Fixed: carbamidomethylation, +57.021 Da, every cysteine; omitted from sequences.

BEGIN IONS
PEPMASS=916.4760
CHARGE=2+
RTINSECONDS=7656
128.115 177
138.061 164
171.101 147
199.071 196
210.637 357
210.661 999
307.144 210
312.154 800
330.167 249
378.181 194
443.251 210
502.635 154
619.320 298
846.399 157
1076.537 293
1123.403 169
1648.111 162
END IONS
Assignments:
307.144,y2
378.181,y3
619.320,y5
1076.537,y9
330.167,b3
443.251,b4
199.071,b2-H2O
312.154,b3-H2O
Candidate sequences:
- DTLLEAIEQSLIQACK, probability 90%
Modifications: only the fixed ones
Chemical formula: C78H134N20O28S
Calculated mass: 1830.9397 Da
Precursor error: -1.2 ppm
Cleavages seen: 6 of 15
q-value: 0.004
Measured neutral mass: 1830.937 Da
Residues whose order the peaks leave open: D1-L3, E5-I7, E8-L11, I12-Q13, C15-K16

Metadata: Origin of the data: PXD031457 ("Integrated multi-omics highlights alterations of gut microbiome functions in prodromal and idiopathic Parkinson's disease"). Conditions of this sample: organism: human gut metagenome; material: feces. Proteolytic enzyme: trypsin. Spectrometer: Q Exactive HF.